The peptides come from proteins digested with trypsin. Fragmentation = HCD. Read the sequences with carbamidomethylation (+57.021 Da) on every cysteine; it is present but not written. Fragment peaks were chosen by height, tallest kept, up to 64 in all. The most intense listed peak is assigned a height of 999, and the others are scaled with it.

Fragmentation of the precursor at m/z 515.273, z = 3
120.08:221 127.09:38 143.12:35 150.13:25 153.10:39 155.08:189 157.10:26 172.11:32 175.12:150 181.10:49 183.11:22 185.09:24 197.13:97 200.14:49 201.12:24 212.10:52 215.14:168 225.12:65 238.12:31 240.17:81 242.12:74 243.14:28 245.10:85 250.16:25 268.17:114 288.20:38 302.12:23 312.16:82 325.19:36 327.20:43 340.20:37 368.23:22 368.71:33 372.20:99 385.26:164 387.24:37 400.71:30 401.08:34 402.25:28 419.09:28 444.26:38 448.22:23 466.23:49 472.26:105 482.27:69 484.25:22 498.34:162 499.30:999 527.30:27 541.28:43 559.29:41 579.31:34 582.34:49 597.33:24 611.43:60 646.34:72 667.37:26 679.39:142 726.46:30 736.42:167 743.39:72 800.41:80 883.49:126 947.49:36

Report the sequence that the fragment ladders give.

The neutral mass is 1542.797 Da for the 3+ precursor at m/z 515.273.

y-ion ladder, read starting at the C-terminus, from H2O plus a proton (19.018):
y1 175.12: +156.10 = R
y2 288.20: +113.08 = L/I
y3 402.25: +114.05 = N
y4 499.30: +97.05 = P
y5 646.34: +147.04 = M(+15.99)
y6 743.39: +97.05 = P
y7 800.41: +57.02 = G
y8 947.49: +147.08 = F
From the last y ion up to MH+: 596.31 = an unresolved gap

Stepping through the b ions from the N-terminus, beginning from a proton (1.007):
b2 243.14: +242.13 = a gap, perhaps E + L/I, or K + N
b ion 484.25: +241.11 = an unresolved gap
b ion 597.33: +113.08 = L/I

So far the sequence reads <242.13><241.11>LFGPM[Oxidation]PNLR, with masses in place of the unread parts. Mass does not tell L from I, so L stands for either.

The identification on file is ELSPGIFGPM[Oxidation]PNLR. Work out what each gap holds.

EL accounts for the 242.13 gap (calc. 242.127).
SPG accounts for the 241.11 gap (calc. 241.106).
The peptide's calculated mass is 1542.786 Da.

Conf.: near certain, 99%
Ion assignments:
y4	499.30
Imm-F	120.08
int. PG	155.08
a2	215.14
y7-CH4SO	736.42
y1	175.12
y6-CH4SO	679.39
y8-CH4SO	883.49
int. PGI	268.17
y13+++	472.26
y6++	372.20
int. PM[Oxidation]	245.10
b3-H2O	312.16
y7	800.41
int. SPG	242.12
y6	743.39
y5	646.34
y4-NH3	482.27
b2-H2O	225.12
int. PN	212.10
b5-H2O	466.23
y5-CH4SO	582.34
y10++	559.29
y2	288.20
int. PG-CO	127.09
y6-CH4SO++	340.20
y8	947.49
int. PNL	325.19
b6-H2O	579.31
y7-CH4SO++	368.71
y7++	400.71
y3	402.25
b2	243.14
y10-CH4SO++	527.30
int. SP-CO	157.10
y4++	250.16
b6	597.33
int. LS	201.12
int. SP	185.09
int. GPM[Oxidation]	302.12
b5	484.25
int. LS-H2O	183.11